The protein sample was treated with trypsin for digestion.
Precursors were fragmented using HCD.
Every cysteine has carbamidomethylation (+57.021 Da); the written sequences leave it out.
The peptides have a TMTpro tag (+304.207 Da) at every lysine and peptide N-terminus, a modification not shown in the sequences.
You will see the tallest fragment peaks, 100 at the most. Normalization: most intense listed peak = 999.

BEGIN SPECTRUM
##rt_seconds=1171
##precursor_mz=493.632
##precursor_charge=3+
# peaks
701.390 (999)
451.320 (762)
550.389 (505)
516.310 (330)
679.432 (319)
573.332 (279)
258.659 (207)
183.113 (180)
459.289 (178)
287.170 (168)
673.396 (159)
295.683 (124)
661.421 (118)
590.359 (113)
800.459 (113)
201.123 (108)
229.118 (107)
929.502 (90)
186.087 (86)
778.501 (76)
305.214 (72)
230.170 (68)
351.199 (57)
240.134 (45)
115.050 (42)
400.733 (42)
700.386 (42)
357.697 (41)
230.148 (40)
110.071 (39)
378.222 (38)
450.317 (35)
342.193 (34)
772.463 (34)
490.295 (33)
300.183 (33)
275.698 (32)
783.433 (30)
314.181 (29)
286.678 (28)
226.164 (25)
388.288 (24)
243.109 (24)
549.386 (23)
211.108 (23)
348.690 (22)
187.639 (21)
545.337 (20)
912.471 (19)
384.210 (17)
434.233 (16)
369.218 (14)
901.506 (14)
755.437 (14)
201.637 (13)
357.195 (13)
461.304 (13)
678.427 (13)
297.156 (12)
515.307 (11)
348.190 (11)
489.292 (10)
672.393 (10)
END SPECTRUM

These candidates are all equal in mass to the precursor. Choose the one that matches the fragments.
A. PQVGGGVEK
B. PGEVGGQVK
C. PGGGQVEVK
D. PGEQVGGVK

C fits best. Matching b and y ions: 4 for A, 6 for B, 12 for C and 6 for D.

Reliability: confident
What each peak is:
* 701.390 = b5
* 451.320 = y1
* 550.389 = y2
* 516.310 = b3
* 679.432 = y3
* 573.332 = b4
* 459.289 = b2
* 673.396 = a5
* 661.421 = y3-H2O
* 800.459 = b6
* 201.123 = internal-VE-CO
* 229.118 = internal-VE
* 929.502 = b7
* 186.087 = internal-GQ
* 778.501 = y4
* 305.214 = tag ion
* 115.050 = internal-GG
* 772.463 = a6
* 275.698 = y2++
* 783.433 = b6-NH3
* 226.164 = y1++
* 243.109 = internal-GGQ
* 211.108 = internal-VE-H2O
* 545.337 = a4
* 912.471 = b7-NH3
* 901.506 = a7